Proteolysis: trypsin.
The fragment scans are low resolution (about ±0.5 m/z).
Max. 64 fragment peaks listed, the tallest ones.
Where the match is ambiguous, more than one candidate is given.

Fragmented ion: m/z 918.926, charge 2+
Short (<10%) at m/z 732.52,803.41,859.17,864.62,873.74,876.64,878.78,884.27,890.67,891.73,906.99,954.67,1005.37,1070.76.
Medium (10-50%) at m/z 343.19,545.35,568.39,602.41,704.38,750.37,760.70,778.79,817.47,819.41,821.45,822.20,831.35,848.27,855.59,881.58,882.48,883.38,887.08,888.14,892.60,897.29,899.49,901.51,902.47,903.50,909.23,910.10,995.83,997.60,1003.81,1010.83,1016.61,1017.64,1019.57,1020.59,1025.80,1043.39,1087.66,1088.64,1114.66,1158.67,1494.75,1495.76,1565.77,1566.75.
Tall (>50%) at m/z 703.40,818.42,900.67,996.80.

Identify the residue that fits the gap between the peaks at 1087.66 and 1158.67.
gap=71.01; residue=alanine (A); residue mass=71.04

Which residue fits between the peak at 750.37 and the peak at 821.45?
Observed difference: 71.08. Matching residue: alanine (A). Residue mass: 71.04.

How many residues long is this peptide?
The peptide has 18 residues.

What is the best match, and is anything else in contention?
DFETGEAAVVDTGMAAPR
Reliability: near certain

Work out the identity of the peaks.
343.19 y(3); 545.35 y(5); 602.41 y(6); 703.40 y(7); 704.38 y(7) isotope; 750.37 b(7); 803.41 b(8)-H2O; 818.42 y(8); 819.41 y(8) isotope; 821.45 b(8); 899.49 y(9)-H2O; 1016.61 y(10); 1017.64 y(10) isotope; 1019.57 b(10); 1020.59 b(10) isotope; 1087.66 y(11); 1088.64 y(11) isotope; 1158.67 y(12); 1494.75 b(15); 1495.76 b(15) isotope; 1565.77 b(16); 1566.75 b(16) isotope

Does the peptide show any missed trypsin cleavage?
Count: 0.

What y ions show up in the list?
y3, y5, y6, y7, y8, y10, y11 and y12.

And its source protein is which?
Amine oxidase (CHLRE_13g572750v5, A0A2K3CZT6), residues 825 to 842.

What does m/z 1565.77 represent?
m/z 1565.77 = b(16); the first 16 residues (DFETGEAAVVDTGMAA), charge 1+.